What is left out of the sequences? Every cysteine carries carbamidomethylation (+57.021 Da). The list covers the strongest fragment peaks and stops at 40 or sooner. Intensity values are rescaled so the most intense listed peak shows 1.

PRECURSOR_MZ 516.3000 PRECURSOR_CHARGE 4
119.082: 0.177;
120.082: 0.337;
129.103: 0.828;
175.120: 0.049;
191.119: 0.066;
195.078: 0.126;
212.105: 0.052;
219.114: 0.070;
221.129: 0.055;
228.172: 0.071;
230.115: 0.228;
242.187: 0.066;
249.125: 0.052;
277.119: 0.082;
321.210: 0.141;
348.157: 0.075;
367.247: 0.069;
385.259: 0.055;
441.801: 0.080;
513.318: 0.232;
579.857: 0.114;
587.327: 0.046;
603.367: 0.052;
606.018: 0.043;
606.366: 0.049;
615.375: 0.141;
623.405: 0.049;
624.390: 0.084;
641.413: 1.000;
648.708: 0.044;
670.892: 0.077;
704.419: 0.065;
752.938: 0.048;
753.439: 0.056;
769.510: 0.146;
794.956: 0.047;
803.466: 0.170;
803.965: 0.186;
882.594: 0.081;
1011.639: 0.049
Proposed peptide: TQVKTFQAFELKPLRQK
Chance of being right: 0.90
Other candidates: none
Calculated mass: 2061.1735 Da
Error: -1.3 ppm
Protein's organism: Homo sapiens
Observed mass: 2061.171 Da
Order not fixed by the main ion series: T1-Q2, V3-K4, F6-Q7, P13-K17
Peak identities:
- 641.413: y5
- 129.103: y1-H2O
- 120.082: imm(F)
- 230.115: b2
- 803.965: y13(2+) 13C
- 803.466: y13(2+)
- 769.510: y6
- 321.210: y5(2+)
- 615.375: y10(2+)
- 579.857: y9(2+)
- 624.390: y5-NH3
- 277.119: int(FE)
- 882.594: y7
- 441.801: y7(2+)
- 670.892: y11-NH3(2+)
- 348.157: int(AFE)
- 228.172: int(VK)
- 219.114: int(AF)
- 367.247: int(PLR)
- 242.187: int(LK)
- 191.119: int(AF-CO)
- 753.439: y12(2+) 13C
- 221.129: int(TF-CO)
- 385.259: y6(2+)
- 212.105: b2-H2O
- 249.125: int(TF)
- 1011.639: y8
- 606.366: y10-H2O(2+)
- 752.938: y12(2+)
- 794.956: y13-NH3(2+)

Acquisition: Organism of origin: Homo sapiens. The protein sample was treated with trypsin for digestion. Spectra were acquired by HCD fragmentation.